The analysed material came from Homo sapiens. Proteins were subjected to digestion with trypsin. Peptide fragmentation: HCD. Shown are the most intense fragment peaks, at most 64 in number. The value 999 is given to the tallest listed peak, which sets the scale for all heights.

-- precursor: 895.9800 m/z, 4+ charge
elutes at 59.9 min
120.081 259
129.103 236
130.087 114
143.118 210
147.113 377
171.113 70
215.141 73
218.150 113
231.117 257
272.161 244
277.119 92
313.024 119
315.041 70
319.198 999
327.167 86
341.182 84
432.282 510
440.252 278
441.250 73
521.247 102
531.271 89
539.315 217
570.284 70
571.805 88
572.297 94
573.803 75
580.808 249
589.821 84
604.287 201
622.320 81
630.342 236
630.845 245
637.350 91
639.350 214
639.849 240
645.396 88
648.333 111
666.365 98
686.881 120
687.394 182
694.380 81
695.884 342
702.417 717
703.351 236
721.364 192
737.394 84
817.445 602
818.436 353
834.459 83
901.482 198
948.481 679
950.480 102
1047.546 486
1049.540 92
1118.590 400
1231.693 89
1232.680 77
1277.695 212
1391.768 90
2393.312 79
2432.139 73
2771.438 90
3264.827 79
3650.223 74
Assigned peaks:
319.198 → y(3)+
702.417 → y(7)+
948.481 → y(9)+
817.445 → y(8)+
432.282 → y(4)+
1047.546 → y(10)+
1118.590 → y(11)+
147.113 → y(1)+
695.884 → b(14)++
440.252 → b(5)-H2O+
120.081 → immonium F
231.117 → int(VM)
580.808 → b(12)-H2O++
630.845 → b(13)-NH3++
272.161 → b(3)+
639.849 → b(13)++ iso1
129.103 → y(1)-H2O+
630.342 → b(13)-H2O++
539.315 → b(6)-H2O+
639.350 → b(13)++
1277.695 → b(13)+
143.118 → a(2)+
901.482 → y(18)++
686.881 → b(14)-H2O++
130.087 → y(1)-NH3+
218.150 → y(2)+
521.247 → int(PSHQA)
277.119 → int(FE)
1231.693 → y(12)+
645.396 → y(6)+
341.182 → b(4)-H2O+
589.821 → b(12)++
215.141 → int(IT)
171.113 → b(2)+
Leading candidate: GITSVVPSHQATVLLFEPSN[Deamidated]GTLLAVMDGNVITAK
Est. probability: 99%
PTMs: deamidation on N20
Theoretical neutral mass: 3579.8858 Da
Matched intensity: 74%
Bonds covered: 17 of 34
Protein: Ketimine reductase mu-crystallin (CRYM, Q14894)
Protein positions: 84-118
Species: Homo sapiens